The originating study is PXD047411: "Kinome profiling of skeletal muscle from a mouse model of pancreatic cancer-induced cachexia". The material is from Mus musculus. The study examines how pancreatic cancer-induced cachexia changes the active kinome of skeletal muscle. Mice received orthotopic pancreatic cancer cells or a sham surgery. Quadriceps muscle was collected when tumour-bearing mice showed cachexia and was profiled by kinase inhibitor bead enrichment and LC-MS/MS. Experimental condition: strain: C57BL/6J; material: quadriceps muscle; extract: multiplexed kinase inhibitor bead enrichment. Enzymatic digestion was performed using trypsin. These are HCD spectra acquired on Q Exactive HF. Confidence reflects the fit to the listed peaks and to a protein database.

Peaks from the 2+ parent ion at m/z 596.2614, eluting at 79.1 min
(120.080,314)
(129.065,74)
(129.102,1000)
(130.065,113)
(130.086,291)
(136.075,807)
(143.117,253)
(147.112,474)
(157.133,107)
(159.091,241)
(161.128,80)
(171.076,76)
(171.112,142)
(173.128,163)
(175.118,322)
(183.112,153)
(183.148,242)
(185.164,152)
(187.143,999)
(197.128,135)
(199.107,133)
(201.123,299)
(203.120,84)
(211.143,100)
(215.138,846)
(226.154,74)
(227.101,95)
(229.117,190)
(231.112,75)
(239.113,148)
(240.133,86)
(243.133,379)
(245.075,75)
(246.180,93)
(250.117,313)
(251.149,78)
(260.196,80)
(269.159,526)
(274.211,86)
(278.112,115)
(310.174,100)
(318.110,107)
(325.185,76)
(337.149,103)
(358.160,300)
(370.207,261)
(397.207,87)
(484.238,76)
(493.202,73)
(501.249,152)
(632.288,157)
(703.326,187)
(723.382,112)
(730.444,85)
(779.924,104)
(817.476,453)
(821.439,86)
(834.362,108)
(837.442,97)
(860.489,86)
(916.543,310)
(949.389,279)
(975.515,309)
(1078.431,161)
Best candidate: IEDMAMMTHL (0.50) / LEDMAMMTHL (0.50)
I/L variants: identical fragment masses.
Measured neutral mass: 1190.508 Da
Identified fragments for the leading candidate:
y2: 269.16
y3: 370.21
y4: 501.25
y5: 632.29
y6: 703.33
y7: 834.36
y8: 949.39
y9: 1078.43
b2: 243.13
b3: 358.16
y2-18: 251.15
a2: 215.14
internal DMA: 318.11